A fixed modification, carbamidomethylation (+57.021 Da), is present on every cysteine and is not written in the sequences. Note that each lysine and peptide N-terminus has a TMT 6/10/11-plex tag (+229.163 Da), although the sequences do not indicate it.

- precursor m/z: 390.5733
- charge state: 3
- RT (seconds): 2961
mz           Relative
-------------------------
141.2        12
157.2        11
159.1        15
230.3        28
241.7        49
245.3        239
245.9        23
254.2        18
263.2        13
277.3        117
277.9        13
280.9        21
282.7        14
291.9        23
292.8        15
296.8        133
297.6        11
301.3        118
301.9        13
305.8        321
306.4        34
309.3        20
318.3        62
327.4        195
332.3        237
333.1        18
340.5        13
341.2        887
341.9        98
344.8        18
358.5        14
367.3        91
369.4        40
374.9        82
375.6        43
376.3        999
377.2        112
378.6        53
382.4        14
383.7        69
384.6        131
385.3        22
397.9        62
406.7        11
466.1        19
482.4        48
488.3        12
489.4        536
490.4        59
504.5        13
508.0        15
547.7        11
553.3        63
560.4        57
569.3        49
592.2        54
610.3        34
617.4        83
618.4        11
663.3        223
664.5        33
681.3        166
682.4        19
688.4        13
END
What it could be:
#1 HN[+0.9840]AGALK - near certain
Formula: C46[13C]8H90N12[15N]2O14 | Share of listed intensity explained: 74% | Species: Paratrimastix pyriformis | Neutral mass: 1168.698 Da
Marked peaks:
376.3	y1 +K
489.4	y2 +L
245.3	y2^2
560.4	y3 +A
280.9	y3^2
617.4	y4 +G
367.3	b1 +H
482.4	b2 +N[+0.9840]
241.7	b2^2
553.3	b3 +A
277.3	b3^2
610.3	b4 +G
305.8	b4^2
681.3	b5 +A
341.2	b5^2
397.9	b6^2 +L
296.8	b4-18^2
332.3	b5-18^2
384.6	parent-18^3
377.2	y1 13C
490.4	y2 13C
618.4	y4 13C
682.4	b5 13C

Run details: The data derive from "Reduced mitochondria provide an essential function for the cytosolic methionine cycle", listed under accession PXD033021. Organism(s): Paratrimastix pyriformis. Experimental condition: material: cells; tmt channels: differential centrifugation subcellular fractions (LOPIT). The peptides result from digestion with trypsin. MS/MS on Orbitrap Fusion, fragmentation by CID. Fragment tolerance: 0.5 m/z.